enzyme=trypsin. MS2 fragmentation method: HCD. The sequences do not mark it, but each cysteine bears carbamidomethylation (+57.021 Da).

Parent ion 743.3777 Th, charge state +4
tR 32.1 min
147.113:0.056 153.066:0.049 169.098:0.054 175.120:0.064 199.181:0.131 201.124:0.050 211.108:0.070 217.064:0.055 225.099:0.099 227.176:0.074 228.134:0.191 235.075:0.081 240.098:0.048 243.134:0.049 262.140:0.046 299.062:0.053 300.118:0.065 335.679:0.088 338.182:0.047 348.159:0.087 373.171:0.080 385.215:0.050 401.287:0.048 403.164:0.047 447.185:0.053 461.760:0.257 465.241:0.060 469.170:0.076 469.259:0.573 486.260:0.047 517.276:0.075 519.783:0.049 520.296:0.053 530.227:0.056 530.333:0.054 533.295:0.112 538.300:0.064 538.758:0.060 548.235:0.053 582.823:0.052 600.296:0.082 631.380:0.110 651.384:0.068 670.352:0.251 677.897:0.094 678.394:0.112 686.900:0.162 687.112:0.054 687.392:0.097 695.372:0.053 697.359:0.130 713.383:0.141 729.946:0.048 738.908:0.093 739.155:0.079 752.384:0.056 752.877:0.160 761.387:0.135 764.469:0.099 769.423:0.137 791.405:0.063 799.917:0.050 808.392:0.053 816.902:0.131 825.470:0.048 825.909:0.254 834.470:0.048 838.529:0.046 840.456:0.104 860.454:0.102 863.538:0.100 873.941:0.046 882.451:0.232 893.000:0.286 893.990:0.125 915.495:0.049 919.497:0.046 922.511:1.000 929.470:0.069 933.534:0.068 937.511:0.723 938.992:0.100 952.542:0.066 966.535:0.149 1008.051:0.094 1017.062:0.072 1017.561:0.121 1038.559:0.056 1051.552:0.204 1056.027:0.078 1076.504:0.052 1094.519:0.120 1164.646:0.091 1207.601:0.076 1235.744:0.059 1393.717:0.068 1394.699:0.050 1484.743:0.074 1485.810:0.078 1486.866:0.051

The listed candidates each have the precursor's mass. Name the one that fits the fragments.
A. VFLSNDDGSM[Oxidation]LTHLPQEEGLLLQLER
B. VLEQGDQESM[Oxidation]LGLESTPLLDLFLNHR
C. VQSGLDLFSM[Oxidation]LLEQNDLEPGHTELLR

VQSGLDLFSM[Oxidation]LLEQNDLEPGHTELLR, choice C. b and y ions matched: 2 for A, 4 for B and 23 for C.

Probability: 99%
Interpreted peaks:
mz,ion
175.120,y1
199.181,internal LL-CO
211.108,b2-NH3
217.064,internal SM[Oxidation]-H2O
227.176,internal LL
228.134,b2
235.075,internal SM[Oxidation]
243.134,internal LE
348.159,internal SM[Oxidation]L
373.171,internal SGLD
401.287,y3
461.760,y8++
465.241,y12+++
517.276,y9-H2O++
530.333,y4
582.823,y10++
600.296,b6
631.380,y5
695.372,b7-H2O
697.359,y12++
713.383,b7
752.384,y13-H2O++
752.877,y13-NH3++
761.387,y13++
816.902,y14-H2O++
825.909,y14++
860.454,b8
873.941,y15-NH3++
882.451,y15++
922.511,y8
929.470,b9-H2O
938.992,y16++
1051.552,y9
1056.027,y18++
1076.504,b10-H2O
1094.519,b10
1164.646,y10
1207.601,b11
1393.717,y12